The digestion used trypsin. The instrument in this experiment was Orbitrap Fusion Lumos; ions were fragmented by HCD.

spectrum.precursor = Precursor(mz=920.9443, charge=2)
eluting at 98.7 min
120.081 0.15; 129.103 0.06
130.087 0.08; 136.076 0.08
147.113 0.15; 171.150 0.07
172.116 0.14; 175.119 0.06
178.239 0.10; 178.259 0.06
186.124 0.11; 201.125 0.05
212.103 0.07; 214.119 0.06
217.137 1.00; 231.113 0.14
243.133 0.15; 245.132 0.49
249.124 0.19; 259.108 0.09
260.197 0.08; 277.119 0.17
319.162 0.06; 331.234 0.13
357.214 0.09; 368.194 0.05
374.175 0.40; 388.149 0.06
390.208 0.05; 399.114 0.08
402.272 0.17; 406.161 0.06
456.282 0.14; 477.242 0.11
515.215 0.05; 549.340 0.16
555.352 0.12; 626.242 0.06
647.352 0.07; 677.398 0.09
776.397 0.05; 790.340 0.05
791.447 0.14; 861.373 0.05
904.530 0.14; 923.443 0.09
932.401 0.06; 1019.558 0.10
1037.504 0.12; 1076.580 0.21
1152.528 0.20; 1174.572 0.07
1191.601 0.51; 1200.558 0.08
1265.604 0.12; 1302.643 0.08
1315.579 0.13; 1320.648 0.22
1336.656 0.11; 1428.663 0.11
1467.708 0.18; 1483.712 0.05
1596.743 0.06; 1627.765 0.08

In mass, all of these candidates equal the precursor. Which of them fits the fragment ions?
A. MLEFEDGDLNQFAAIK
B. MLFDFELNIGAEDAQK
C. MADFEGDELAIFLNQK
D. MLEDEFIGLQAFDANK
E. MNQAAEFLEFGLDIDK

Candidate A. b and y ions that find a matching peak: 16 for A, 3 for B, 1 for C, 6 for D and 2 for E.

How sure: confident
Explained peaks:
120.081	Imm-F
129.103	y1-H2O+
130.087	y1-NH3+
147.113	y1+
217.137	a2+
243.133	internal-LE
245.132	b2+
249.124	internal-EF-CO
259.108	internal-EF-H2O
260.197	y2+
277.119	internal-EF
331.234	y3+
374.175	b3+
388.149	internal-EFE-H2O
402.272	y4+
406.161	internal-EFE
549.340	y5+
677.398	y6+
791.447	y7+
904.530	y8+
1019.558	y9+
1076.580	y10+
1174.572	y11-NH3+
1191.601	y11+
1302.643	y12-H2O+
1320.648	y12+
1467.708	y13+
1596.743	y14+
Another precursor seems to contribute: NVGSFAIDNFEAVGTSGR/2 at m/z 920.94, with y1+ 175.119, b2+ 214.119, y5+ 477.242, y7+ 647.352, y8+ 776.397, y10+ 1037.504, y11+ 1152.528, y13+ 1336.656, y14+ 1483.712, y16+ 1627.765